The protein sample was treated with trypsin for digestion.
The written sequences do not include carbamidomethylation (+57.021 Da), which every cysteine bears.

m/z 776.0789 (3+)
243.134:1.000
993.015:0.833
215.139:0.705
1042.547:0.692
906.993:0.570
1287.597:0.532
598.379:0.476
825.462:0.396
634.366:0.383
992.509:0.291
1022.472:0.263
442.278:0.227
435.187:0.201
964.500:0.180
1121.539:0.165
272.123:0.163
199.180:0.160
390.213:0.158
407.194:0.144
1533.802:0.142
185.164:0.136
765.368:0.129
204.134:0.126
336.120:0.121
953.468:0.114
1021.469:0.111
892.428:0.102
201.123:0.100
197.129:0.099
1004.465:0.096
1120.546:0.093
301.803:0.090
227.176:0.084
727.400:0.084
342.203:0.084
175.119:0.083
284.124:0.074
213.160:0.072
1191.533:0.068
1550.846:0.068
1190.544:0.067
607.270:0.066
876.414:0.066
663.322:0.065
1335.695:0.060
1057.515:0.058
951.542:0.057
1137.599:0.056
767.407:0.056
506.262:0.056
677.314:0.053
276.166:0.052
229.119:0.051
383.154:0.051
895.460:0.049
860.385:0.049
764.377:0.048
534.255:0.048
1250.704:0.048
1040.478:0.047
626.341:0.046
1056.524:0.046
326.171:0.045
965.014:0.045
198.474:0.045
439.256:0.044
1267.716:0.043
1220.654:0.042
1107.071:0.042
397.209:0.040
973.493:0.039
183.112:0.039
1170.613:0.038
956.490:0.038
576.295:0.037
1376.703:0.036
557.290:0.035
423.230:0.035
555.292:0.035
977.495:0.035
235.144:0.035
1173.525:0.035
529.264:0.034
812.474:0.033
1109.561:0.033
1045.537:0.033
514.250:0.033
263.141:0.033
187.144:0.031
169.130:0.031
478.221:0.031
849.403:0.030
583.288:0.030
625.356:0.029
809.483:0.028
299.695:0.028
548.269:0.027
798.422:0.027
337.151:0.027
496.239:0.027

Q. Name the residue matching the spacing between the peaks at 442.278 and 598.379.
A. gap=156.101; residue=arginine (R); residue mass=156.101

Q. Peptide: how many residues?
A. Its length is 21 residues.

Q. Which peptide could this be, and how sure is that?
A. LEVGDYVPADLWGVVDRPLGR (prob. 99%)

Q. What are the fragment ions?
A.
243.134	b2
993.015	y18^2+
215.139	a2
1042.547	y19^2+
906.993	y16^2+
598.379	y5
825.462	y15^2+
634.366	y11^2+
442.278	y4
435.187	VGDY internal
964.500	y17^2+
272.123	VGD internal
336.120	GDY internal
201.123	EV-28 internal
197.129	VP internal
727.400	y13^2+
342.203	b3
175.119	y1
284.124	PAD internal
1550.846	y14
951.542	y9-17
767.407	y14-17^2+
677.314	b6
229.119	EV internal
1250.704	y11-17
1267.716	y11
1107.071	y20^2+
397.209	PADL internal
235.144	YV-28 internal
812.474	y7
514.250	b5
263.141	YV internal
583.288	PADLW internal
625.356	y11-18^2+
299.695	y5^2+
496.239	b5-18

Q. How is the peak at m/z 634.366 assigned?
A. m/z 634.366 represents y11^2+, namely the last 11 residues (LWGVVDRPLGR), charge 2+.

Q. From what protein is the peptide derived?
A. Autophagy-related protein 17 (SMACR_04531, A0A8S8ZMM7), residues 487 to 507 (shared; other genes: 1).

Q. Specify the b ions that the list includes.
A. b2, b3, b5 and b6.

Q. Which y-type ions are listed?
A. y1, y4, y5, y7, y11, y13, y14, y15, y16, y17, y18, y19 and y20.